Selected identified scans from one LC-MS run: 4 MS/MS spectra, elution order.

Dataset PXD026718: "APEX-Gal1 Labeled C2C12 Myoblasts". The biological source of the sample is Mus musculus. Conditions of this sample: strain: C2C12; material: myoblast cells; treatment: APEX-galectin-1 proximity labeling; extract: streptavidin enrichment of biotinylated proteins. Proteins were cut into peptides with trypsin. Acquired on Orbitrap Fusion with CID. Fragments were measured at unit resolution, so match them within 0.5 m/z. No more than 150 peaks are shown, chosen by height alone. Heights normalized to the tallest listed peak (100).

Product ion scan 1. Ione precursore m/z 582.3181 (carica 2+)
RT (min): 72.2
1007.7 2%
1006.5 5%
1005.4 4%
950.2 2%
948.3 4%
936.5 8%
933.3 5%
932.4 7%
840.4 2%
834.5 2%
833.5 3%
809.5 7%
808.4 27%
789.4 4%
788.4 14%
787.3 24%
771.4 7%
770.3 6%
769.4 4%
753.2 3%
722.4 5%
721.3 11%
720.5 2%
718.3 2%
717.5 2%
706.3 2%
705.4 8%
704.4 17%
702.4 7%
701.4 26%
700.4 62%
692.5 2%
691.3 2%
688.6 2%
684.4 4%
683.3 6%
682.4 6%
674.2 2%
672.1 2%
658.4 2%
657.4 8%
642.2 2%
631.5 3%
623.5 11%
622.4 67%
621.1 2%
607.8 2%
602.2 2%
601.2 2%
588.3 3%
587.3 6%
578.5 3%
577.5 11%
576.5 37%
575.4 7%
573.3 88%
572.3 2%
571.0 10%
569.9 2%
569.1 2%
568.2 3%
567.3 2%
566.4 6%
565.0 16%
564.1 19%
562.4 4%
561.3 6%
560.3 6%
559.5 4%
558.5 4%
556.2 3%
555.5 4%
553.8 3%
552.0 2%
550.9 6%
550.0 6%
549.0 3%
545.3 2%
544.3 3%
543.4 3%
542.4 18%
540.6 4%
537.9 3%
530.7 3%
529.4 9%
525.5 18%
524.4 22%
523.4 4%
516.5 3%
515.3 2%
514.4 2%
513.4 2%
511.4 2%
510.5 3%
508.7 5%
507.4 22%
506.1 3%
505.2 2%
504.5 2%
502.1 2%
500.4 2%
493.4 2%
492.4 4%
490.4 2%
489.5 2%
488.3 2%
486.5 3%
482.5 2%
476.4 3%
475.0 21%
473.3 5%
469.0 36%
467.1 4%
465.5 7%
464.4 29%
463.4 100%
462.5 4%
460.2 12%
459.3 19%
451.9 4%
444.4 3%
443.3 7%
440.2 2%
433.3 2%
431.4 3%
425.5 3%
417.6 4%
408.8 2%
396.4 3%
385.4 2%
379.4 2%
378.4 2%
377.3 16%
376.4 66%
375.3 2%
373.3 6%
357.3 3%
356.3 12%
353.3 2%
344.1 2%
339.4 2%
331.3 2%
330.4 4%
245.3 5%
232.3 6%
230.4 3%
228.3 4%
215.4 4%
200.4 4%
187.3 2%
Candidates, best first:
  NLQSVDMK[TMT6plex] (99%)
Error: -0.2 ppm; Protein: CD44 antigen (Cd44, P15379); Protein positions: 768-775; Protein's organism: Mus musculus; Stretches of unproven order: N1-L2
Annotated peaks:
mz,ion
356.3,b3+
357.3,b3+ 13C
376.4,y1+
377.3,y1+ 13C
443.3,b4+
444.4,b4+ 13C
469.0,y6++
507.4,y2+
524.4,b5-H2O+
542.4,b5+
543.4,b5+ 13C
573.3,precursor-H2O++
622.4,y3+
623.5,y3+ 13C
657.4,b6+
658.4,b6+ 13C
704.4,y4-NH3+
705.4,y4-NH3+ 13C
771.4,b7-NH3+
808.4,y5+
809.5,y5+ 13C
936.5,y6+

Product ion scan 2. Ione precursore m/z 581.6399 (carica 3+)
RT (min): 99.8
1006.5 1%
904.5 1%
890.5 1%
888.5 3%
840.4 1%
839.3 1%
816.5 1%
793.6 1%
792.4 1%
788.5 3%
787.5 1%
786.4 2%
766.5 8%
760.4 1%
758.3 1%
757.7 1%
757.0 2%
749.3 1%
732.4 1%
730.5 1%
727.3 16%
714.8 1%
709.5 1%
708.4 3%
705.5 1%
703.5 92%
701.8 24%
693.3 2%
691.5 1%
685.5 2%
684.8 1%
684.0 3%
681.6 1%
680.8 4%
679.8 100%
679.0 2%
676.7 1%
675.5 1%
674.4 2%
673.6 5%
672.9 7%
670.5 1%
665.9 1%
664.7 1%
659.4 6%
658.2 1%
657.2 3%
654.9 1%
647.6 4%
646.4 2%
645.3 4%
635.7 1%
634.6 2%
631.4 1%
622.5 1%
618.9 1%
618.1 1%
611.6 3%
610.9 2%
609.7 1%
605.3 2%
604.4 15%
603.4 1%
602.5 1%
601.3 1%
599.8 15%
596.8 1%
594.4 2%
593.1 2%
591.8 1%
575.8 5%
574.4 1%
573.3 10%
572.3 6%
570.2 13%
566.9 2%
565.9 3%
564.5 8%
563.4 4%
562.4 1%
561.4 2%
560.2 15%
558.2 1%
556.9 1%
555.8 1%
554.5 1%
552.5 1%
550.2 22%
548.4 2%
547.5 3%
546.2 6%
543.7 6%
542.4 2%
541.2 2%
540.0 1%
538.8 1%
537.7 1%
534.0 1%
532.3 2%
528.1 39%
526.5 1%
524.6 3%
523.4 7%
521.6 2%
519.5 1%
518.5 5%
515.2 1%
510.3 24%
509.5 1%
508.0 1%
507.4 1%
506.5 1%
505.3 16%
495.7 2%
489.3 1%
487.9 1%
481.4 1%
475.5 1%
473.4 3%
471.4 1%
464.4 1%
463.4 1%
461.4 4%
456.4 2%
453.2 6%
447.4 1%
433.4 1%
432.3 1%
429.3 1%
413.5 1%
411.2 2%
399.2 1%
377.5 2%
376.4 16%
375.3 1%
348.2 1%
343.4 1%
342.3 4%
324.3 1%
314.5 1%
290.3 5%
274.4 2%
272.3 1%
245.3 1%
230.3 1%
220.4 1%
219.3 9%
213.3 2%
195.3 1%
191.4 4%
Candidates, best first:
  DPEGFVGHPVNAFK[TMT6plex] (99%)
Error: -0.7 ppm; Protein: Prolyl 4-hydroxylase subunit alpha-1 (P4ha1, Q60715); Protein positions: 73-86; Protein's organism: Mus musculus; Stretches of unproven order: D1-E3, G4-F5, H8-V10
Annotated peaks:
mz,ion
342.3,b3+
376.4,y1+
377.5,y1+ 13C
505.3,y2-H2O+ or y12-H2O+++
521.6,y7++
523.4,y2+
528.1,b5-H2O+
546.2,b5+
550.2,y8++
594.4,y3+
599.8,y9++
610.9,b12++
645.3,b6+
646.4,b6+ 13C
701.8,y11++
708.4,y4+
709.5,y4+ 13C

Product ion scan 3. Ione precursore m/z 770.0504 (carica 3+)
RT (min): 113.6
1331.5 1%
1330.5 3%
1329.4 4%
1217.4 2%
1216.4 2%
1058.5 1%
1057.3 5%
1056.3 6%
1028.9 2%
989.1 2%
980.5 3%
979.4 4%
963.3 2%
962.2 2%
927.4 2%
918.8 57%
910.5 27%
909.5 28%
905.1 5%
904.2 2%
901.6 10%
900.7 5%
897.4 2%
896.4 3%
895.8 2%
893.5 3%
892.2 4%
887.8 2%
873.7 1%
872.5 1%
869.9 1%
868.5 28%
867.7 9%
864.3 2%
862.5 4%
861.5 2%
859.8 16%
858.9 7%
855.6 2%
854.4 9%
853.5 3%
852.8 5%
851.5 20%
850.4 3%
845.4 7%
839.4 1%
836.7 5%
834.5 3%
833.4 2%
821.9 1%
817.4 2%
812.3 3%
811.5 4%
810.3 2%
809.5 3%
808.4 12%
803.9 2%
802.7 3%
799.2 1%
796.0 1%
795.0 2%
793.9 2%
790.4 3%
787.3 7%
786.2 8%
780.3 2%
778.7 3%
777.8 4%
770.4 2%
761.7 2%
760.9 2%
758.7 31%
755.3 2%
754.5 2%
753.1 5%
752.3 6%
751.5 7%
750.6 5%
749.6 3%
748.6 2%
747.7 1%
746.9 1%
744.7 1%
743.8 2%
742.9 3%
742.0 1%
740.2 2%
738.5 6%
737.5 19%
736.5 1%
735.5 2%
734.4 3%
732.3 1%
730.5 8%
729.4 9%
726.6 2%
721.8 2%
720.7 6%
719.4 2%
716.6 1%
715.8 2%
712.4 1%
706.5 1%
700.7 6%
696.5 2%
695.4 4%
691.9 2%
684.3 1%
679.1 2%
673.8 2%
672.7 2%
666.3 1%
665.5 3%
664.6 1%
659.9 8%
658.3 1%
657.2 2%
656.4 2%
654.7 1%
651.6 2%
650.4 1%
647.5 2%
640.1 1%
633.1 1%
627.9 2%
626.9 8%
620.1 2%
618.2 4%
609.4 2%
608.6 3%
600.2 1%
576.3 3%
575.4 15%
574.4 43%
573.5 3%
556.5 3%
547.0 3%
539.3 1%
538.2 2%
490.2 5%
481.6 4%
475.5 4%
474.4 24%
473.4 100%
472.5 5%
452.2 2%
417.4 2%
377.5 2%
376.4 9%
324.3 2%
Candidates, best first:
  WQHNEITFC[Carbamidomethyl]IQNYTPK[TMT6plex] (99%)
Error: -0.7 ppm; Protein: Matrix metalloproteinase-14 (Mmp14, P53690); Protein positions: 119-134; Protein's organism: Mus musculus; Stretches of unproven order: W1-E5, C9-Q11
Annotated peaks:
mz,ion
376.4,y1+
377.5,y1+ 13C
473.4,y2+
474.4,y2+ 13C
574.4,y3+
575.4,y3+ 13C
626.9,y8++
695.4,b5+
696.5,b5+ 13C
729.4,b11++
737.5,y4+
738.5,y4+ 13C
786.2,b12++
790.4,b6-H2O+
808.4,b6+
809.5,b6+ 13C
834.5,y5-NH3+
851.5,y5+
909.5,b7+
918.8,b14++

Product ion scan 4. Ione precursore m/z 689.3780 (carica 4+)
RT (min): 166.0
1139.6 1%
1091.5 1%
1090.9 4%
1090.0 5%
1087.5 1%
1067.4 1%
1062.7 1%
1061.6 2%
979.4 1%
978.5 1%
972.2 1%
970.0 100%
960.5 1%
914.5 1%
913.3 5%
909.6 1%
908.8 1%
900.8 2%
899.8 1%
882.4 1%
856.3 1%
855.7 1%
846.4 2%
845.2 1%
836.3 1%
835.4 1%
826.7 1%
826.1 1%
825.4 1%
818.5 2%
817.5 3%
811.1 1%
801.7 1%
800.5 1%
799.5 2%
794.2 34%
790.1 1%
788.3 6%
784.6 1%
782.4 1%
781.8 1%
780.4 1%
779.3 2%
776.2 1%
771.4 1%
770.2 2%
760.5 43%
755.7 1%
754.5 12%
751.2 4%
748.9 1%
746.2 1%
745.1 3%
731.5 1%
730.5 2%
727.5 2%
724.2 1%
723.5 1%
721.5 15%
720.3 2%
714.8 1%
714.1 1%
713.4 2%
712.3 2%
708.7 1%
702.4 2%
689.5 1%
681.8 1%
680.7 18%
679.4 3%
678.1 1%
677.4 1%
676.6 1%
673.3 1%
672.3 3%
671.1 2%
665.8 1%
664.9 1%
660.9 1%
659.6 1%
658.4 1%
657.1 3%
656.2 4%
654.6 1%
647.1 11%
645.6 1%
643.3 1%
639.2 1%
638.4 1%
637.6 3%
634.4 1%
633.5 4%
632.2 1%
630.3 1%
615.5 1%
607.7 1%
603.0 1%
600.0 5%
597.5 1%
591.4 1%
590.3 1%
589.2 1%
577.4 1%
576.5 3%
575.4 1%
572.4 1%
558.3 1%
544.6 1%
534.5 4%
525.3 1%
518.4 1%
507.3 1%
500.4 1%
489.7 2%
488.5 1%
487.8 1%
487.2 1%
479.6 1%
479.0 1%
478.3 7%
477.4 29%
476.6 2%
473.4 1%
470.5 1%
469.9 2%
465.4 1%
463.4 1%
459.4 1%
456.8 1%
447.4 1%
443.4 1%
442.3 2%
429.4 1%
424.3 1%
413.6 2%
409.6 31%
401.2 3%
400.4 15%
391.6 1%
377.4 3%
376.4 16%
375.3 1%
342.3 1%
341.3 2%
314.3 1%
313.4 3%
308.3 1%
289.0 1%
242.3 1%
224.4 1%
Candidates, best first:
  [TMT6plex]-AQPADLLEMLDFHNLPSGVTK[TMT6plex] (99%)
Error: +0.0 ppm; Protein: Collagen alpha-1(V) chain (Col5a1, O88207); Protein positions: 37-57; Protein's organism: Mus musculus; Stretches of unproven order: A1-N14, P16-S17
Annotated peaks:
mz,ion
376.4,y1+
377.4,y1+ 13C
409.6,y6++
477.4,y2+
478.3,y2+ 13C
576.5,y3+
577.4,y3+ 13C
633.5,y4+
634.4,y4+ 13C
817.5,y6+
818.5,y6+ 13C
913.3,b14++
970.0,b15++
1090.0,b18++